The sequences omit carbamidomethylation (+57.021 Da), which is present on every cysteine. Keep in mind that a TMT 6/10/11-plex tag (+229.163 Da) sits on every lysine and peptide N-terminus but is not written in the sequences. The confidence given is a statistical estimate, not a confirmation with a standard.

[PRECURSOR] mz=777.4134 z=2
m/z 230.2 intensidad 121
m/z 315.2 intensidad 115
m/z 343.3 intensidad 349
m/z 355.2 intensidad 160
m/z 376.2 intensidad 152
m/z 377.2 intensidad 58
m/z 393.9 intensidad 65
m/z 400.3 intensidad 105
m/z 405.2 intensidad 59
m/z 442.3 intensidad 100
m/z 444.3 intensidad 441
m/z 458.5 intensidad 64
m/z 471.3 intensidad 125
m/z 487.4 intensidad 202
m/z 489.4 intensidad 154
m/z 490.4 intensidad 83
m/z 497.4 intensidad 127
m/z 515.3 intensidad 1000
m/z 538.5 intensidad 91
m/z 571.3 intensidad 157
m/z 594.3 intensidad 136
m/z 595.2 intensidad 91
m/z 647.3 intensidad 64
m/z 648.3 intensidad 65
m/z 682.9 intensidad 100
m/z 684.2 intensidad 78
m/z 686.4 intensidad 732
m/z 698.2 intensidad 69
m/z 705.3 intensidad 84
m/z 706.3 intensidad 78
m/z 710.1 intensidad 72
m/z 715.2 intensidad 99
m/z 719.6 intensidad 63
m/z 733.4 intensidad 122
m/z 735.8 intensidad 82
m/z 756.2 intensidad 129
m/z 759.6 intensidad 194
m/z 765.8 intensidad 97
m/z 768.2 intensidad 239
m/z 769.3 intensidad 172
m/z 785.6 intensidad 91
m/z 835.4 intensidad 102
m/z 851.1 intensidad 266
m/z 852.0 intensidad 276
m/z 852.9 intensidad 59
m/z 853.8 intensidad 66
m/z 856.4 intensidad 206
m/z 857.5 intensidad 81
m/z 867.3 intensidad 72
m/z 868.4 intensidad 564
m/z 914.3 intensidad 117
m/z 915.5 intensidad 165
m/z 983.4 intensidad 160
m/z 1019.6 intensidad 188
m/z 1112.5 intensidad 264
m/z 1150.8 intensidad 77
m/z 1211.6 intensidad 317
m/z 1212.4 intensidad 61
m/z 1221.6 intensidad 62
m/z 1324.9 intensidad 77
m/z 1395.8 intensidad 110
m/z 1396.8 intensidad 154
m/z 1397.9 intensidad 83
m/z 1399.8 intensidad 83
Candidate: LVEDVAYMASAR - 0.99
Modifications: only the fixed ones; Formula: C65[13C]4H113N16[15N]O21S; Calculated monoisotopic mass: 1552.8122 Da; Matched intensity: 37%; Backbone bonds with an ion: 9 of 11; From protein: Uncharacterized protein (PAPYR_4337, A0ABQ8UMB5); Organism: Paratrimastix pyriformis; Measured neutral mass: 1552.812 Da; Order taken from the database: S10-R12
Identified fragments: 686.4 is b4 | 868.4 is y8 | 343.3 is b1 | 1211.6 is y11 | 1112.5 is y10 | 768.2 is precursor-H2O++ | 856.4 is b6 | 1019.6 is b7 | 983.4 is y9 | 571.3 is b3 | 315.2 is a1 | 442.3 is b2 | 785.6 is b5 | 857.5 is b6 13C | 1150.8 is b8 | 698.2 is y6 | 1221.6 is b9

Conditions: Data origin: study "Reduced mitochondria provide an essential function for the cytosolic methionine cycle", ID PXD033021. The sample comes from Paratrimastix pyriformis. Recorded for this sample: material: cells; tmt channels: differential centrifugation subcellular fractions (LOPIT). The proteins were cleaved with trypsin. Instrument: Orbitrap Fusion, CID. Low-resolution MS/MS; allow 0.5 m/z on fragment masses.